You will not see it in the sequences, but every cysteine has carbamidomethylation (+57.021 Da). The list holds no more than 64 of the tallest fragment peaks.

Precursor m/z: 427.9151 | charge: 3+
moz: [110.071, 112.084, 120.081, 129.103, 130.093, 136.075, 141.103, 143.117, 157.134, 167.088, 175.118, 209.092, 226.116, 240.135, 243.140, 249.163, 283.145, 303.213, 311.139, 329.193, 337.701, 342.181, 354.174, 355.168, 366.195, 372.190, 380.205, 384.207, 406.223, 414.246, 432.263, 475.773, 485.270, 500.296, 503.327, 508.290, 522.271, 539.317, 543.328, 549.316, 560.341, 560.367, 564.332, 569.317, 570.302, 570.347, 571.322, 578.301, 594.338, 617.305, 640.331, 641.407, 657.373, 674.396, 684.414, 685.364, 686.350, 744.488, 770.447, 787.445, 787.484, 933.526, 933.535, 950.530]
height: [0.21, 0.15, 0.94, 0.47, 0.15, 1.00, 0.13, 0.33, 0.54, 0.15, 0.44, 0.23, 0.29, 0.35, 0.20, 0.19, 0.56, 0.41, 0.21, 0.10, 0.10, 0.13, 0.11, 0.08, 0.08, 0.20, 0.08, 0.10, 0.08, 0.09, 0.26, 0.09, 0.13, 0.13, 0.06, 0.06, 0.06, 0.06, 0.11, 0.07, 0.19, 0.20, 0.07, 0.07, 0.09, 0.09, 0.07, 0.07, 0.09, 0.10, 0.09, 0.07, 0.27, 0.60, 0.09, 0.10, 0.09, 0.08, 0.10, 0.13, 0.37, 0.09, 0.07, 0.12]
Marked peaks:
* 175.118 = y1 +R
* 303.213 = y2 +K
* 432.263 = y3 +E
* 560.341 = y4 +K
* 674.396 = y5 +N
* 337.701 = y5++
* 787.484 = y6 +I
* 950.530 = y7 +Y
* 475.773 = y7++
* 549.316 = y8++ +F
* 414.246 = y3-H2O
* 543.328 = y4-NH3
* 657.373 = y5-NH3
* 329.193 = y5-NH3++
* 770.447 = y6-NH3
* 933.526 = y7-NH3
* 157.134 = a2
* 283.145 = internal-FY-CO
* 311.139 = internal-FY
* 372.190 = internal-NKE
* 485.270 = internal-INKE
* 120.081 = F immonium
* 136.075 = Y immonium
Peptide matches:
* AIFYINKEKR 99%
Modifications: none | Formula: C60H96N16O15 | Monoisotopic mass: 1280.7241 Da | Mass error: -0.5 ppm | Backbone bonds with an ion: 8 of 9 | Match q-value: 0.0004 | From protein: Fetuin-B (FETUB, Q58D62) | Species: Bos taurus | Order not fixed by the main ion series: A1-I2

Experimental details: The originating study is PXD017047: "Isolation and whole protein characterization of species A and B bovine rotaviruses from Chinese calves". The sample was prepared from Bos taurus. Digestion: trypsin. Acquisition instrument: TripleTOF 5600.